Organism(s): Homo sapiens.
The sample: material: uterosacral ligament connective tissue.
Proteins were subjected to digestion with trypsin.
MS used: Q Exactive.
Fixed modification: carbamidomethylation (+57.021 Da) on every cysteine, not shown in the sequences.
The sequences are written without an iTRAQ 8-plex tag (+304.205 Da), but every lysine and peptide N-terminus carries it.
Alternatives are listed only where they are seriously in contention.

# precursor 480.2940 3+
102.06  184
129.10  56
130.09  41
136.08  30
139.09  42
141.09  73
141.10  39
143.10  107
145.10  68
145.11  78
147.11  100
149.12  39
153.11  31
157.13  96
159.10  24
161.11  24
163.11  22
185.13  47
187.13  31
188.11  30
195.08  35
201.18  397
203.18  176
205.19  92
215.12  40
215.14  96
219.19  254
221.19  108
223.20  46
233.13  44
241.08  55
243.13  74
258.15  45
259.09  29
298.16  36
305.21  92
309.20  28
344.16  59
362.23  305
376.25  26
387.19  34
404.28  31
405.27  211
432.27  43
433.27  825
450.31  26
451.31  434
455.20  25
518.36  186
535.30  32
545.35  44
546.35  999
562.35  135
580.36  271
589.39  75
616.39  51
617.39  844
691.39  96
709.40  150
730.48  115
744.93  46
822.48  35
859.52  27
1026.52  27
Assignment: GALALEEK (prob. 0.99)
PTMs: only the fixed ones | Formula: C50[13C]14H111N15[15N]2O19 | Error: -3.5 ppm | Species: Homo sapiens | Residues the ladder does not order: none
What each peak is: {"546.35": "b3", "617.39": "b4", "433.27": "b2", "451.31": "y1", "362.23": "b1", "580.36": "y2", "405.27": "a2", "518.36": "a3", "102.06": "imm(E)", "709.40": "y3", "562.35": "y2-H2O", "730.48": "b5", "215.14": "int(LE-CO)", "691.39": "y3-H2O", "305.21": "whole tag", "589.39": "a4", "243.13": "int(LE)", "241.08": "int(EE-H2O)", "822.48": "y4", "259.09": "int(EE)", "859.52": "b6"}